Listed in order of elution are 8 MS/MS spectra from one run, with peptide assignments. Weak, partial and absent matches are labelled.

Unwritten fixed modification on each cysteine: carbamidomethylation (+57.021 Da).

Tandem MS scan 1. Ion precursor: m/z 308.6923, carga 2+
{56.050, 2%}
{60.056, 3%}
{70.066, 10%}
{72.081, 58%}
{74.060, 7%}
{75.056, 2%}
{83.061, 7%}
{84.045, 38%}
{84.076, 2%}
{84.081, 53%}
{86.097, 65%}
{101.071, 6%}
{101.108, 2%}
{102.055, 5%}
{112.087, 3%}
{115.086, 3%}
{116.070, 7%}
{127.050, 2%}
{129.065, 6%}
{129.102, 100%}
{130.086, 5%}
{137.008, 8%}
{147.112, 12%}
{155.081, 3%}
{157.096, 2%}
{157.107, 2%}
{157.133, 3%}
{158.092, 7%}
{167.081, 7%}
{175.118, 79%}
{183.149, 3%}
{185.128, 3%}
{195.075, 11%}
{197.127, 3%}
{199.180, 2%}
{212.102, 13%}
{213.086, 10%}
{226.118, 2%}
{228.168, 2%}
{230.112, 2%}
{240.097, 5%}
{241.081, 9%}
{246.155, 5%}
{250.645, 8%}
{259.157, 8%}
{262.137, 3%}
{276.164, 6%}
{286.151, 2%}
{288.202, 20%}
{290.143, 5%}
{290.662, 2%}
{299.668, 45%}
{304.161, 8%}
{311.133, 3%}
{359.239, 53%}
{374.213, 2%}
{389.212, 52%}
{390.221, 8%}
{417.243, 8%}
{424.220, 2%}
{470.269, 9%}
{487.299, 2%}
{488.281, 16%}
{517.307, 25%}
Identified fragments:
y1 +K 147.112
y5 417.243
y6 +A 488.281
b6 470.269
y1-H2O 129.102
y1-NH3 130.086
a1 101.108
imm K-NH3 84.081
Putative peptide: KAAAGAK, good
Chemical formula: C26H49N9O8
Taxon: Macaca mulatta
Order taken from the database: A3-A6

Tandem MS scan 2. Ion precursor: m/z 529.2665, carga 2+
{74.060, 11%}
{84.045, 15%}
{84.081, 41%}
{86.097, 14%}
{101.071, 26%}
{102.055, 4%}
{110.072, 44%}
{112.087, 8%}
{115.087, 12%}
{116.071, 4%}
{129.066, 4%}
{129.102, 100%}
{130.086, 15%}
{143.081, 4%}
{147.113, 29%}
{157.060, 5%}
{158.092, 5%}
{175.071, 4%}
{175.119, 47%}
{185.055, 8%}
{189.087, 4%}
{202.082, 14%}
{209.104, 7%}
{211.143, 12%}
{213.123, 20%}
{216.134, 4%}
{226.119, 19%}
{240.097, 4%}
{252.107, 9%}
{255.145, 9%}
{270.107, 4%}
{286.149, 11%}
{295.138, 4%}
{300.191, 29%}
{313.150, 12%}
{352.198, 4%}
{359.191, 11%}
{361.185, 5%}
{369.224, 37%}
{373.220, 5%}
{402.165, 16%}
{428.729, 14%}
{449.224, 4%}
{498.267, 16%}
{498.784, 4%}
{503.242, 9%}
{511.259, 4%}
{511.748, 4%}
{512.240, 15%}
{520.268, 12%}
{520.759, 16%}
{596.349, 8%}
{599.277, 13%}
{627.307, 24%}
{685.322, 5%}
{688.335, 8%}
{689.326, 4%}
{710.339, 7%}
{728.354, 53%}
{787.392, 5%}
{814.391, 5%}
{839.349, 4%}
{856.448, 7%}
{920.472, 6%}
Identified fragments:
y1 +R 175.119
y3 +PP 369.224
y4 +E 498.267
y5 +E 627.307
y6 +T 728.354
y7 +K 856.448
y7^2+ 428.729
b2 +SN 202.082
y1-NH3 158.092
y2-NH3 255.145
y3-NH3 352.198
y6-H2O 710.339
b2-NH3 185.055
b3-NH3 313.150
int KTE 359.191
imm T 74.060
imm E-H2O 84.045
imm K-NH3 84.081
imm E 102.055
imm R-NH3 112.087
Putative peptide: SNKTEEPPR, firm
Chemical formula: C43H72N14O17
Taxon: Macaca mulatta
Order taken from the database: S1-N2

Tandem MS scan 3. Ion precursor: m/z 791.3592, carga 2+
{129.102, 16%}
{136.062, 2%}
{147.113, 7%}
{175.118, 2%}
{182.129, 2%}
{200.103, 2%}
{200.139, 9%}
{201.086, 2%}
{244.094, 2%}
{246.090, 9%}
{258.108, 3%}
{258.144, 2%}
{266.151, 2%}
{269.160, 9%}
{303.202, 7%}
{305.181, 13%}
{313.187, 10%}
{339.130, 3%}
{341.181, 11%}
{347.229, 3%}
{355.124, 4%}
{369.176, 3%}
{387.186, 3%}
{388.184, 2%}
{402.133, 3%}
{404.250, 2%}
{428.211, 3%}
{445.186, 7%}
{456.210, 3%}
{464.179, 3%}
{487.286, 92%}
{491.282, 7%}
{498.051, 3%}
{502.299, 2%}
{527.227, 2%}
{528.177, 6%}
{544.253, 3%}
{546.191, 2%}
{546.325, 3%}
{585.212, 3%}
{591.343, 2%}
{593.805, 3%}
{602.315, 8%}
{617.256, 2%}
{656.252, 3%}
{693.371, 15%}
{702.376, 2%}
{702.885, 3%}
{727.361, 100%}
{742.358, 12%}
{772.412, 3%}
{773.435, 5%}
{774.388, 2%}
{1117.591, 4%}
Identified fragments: none
Putative peptide: none found

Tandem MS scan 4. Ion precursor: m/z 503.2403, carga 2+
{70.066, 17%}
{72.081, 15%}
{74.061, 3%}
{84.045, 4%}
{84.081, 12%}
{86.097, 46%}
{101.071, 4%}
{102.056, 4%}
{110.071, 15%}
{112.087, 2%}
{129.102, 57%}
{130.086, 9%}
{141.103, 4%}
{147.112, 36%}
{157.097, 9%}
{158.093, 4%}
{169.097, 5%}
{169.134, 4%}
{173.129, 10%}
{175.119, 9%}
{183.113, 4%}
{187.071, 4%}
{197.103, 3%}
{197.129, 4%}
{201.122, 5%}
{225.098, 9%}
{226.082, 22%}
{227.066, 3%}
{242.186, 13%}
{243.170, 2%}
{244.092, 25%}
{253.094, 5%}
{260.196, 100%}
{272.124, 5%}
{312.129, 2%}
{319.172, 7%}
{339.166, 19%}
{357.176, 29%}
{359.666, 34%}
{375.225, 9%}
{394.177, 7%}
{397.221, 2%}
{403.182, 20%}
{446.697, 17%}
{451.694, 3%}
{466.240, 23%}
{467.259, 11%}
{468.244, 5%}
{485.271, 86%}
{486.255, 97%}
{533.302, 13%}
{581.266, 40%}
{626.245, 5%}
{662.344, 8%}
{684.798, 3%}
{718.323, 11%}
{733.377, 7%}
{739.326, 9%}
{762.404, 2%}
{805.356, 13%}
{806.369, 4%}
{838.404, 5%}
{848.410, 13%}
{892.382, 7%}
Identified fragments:
y1 +R 175.119
y3 +SG 319.172
y4 +F 466.240
y5 +D 581.266
y6 +H 718.323
y6^2+ 359.666
y7 +S 805.356
y7^2+ 403.182
y8 +S 892.382
y8^2+ 446.697
b2 +LS 201.122
y1-NH3 158.093
y7-H2O^2+ 394.177
b2-H2O 183.113
a2 173.129
int SSH 312.129
imm L/I 86.097
imm H 110.071
imm R-NH3 112.087
Putative peptide: LSSHDFSGR, firm
Chemical formula: C42H64N14O15
Order taken from the database: S7-G8

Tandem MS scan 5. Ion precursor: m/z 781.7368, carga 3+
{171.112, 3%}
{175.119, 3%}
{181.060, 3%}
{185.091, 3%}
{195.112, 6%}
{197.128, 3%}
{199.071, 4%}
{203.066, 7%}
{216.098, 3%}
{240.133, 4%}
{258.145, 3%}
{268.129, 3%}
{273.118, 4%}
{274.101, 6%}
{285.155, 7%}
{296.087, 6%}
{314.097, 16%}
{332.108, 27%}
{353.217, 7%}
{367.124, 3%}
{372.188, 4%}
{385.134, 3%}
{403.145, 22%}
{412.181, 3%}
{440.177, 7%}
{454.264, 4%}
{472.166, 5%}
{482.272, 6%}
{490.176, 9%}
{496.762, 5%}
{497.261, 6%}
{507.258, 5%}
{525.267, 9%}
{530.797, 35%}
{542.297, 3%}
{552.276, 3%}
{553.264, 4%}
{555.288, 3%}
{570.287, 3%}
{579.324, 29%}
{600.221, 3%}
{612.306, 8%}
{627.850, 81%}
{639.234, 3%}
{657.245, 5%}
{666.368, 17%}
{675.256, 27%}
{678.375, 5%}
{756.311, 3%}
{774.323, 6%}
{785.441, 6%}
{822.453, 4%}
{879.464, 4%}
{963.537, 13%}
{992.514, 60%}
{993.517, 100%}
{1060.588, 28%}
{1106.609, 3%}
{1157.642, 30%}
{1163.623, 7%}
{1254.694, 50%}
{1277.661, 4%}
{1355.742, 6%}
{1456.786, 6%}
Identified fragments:
y1 +R 175.119
y5 666.368
y8 +PSI 963.537
y8^2+ 482.272
y9 +P 1060.588
y9^2+ 530.797
y10 +P 1157.642
y10^2+ 579.324
y11 +P 1254.694
y11^2+ 627.850
y12 +T 1355.742
y12^2+ 678.375
y13 +T 1456.786
y14^2+ +I 785.441
b3 +[+42.0106]-SSD 332.108
b4 +A 403.145
b5 +S 490.176
b7 +QG 675.256
b8 +V 774.323
b2-H2O 199.071
b3-H2O 314.097
b4-H2O 385.134
b5-H2O 472.166
b6-H2O 600.221
b7-H2O 657.245
b8-H2O 756.311
int PS 185.091
int PP 195.112
int SD 203.066
int SQ 216.098
int KE-H2O 240.133
int KE 258.145
int SQG 273.118
int SDA 274.101
int QGV 285.155
int SQGV 372.188
Putative peptide: [+42.0106]-SSDASQGVITTPPPPSIPHKER, firm
Chemical formula: C101H163N29O35
Order taken from the database: S1-D3, Q6-G7, P15-I17, P18-E21

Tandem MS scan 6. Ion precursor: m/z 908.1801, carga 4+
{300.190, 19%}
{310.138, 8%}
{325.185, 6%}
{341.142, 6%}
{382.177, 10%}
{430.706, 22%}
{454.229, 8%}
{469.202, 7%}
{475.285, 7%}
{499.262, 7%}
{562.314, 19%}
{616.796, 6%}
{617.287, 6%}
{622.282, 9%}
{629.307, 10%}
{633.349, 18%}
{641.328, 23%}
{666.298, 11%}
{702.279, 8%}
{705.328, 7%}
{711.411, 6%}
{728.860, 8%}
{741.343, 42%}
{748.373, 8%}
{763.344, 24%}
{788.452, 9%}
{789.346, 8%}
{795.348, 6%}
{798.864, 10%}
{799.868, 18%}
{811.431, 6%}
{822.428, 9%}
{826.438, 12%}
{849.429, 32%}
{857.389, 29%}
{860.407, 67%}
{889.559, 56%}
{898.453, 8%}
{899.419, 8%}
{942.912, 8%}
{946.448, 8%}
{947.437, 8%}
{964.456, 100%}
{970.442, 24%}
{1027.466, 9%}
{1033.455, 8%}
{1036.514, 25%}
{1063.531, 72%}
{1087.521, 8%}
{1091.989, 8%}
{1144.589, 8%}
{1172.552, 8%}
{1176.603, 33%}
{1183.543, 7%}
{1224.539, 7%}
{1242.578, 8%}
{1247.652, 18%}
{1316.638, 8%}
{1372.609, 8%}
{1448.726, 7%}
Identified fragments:
y5 475.285
y6 +S 562.314
y7 +A 633.349
y8 +D 748.373
y9 +T 849.429
y10 +D 964.456
y11 +V 1063.531
y12 +L 1176.603
y13 +A 1247.652
y15 +NS 1448.726
b3 +SLV 300.190
b8 898.453
b15^2+ 799.868
b16^2+ +D 857.389
b18^2+ +PE 970.442
b19^2+ +N 1027.466
y10-H2O 946.448
y10-NH3 947.437
int PEN 341.142
int PENQ 469.202
Putative peptide: SLVEPKEDEKGGDVDDPENQNSALVDTDASGGLTK, good
Chemical formula: C149H241N41O64
Order taken from the database: S1-V3, E4-D8, E9-D15, P17-E18, N21-S22, G31-K35

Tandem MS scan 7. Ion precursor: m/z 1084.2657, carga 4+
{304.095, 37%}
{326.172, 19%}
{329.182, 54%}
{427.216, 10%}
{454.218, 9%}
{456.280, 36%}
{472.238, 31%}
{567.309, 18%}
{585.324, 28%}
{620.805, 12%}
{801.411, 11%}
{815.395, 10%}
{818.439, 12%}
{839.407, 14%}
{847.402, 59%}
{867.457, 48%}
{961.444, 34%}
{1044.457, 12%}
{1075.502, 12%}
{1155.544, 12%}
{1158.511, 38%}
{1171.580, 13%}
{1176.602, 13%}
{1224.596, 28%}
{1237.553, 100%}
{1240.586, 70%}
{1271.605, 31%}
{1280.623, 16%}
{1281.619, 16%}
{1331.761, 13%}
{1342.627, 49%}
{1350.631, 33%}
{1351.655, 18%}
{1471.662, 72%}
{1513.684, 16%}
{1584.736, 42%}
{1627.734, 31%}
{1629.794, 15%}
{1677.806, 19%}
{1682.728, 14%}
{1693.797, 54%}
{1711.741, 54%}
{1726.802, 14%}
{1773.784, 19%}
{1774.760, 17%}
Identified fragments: none
Putative peptide: no peptide assigned

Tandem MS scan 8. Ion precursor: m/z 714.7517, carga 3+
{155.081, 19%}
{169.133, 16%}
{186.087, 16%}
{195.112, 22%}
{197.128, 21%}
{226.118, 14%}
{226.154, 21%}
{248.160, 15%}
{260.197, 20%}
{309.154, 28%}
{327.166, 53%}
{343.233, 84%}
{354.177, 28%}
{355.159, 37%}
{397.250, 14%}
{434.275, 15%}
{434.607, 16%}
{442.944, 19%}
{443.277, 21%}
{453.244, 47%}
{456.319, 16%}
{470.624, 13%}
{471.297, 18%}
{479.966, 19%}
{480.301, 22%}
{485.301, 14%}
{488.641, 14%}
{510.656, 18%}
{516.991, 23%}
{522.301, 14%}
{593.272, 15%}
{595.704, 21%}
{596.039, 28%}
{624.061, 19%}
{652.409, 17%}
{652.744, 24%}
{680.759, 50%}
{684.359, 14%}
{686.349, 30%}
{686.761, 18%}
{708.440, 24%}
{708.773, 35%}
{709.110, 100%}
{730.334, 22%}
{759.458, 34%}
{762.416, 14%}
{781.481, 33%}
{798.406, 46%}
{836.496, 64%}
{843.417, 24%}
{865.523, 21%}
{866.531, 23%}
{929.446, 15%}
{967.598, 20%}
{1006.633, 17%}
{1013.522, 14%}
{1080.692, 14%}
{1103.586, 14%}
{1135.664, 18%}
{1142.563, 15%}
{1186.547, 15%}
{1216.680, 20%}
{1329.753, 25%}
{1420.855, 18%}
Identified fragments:
y3 +PVK 343.233
y4 +L 456.319
y9 967.598
y10 +L 1080.692
y13 +PKD 1420.855
y14^2+ +P 759.458
y16^2+ +PG 836.496
b2 +QG 186.087
b4-H2O 354.177
b4-NH3 355.159
b5-H2O 453.244
int MILL 471.297
Putative peptide: QGSVVPGPPKDLGPMILLPVK, good
Chemical formula: C99H168N24O26S
Order taken from the database: Q1-G2, S3-V5, P6-G7, P9-D11, G13-L17, P19-K21

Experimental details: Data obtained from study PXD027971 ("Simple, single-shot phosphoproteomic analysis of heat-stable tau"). Species in the dataset: Macaca mulatta and Rattus norvegicus. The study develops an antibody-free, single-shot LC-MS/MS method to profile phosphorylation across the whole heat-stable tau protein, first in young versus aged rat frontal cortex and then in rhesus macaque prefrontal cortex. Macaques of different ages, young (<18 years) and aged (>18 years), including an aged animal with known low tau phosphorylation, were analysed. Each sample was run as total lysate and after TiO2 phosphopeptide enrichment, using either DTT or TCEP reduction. The enzyme used for digestion was trypsin. Data were collected on Q Exactive.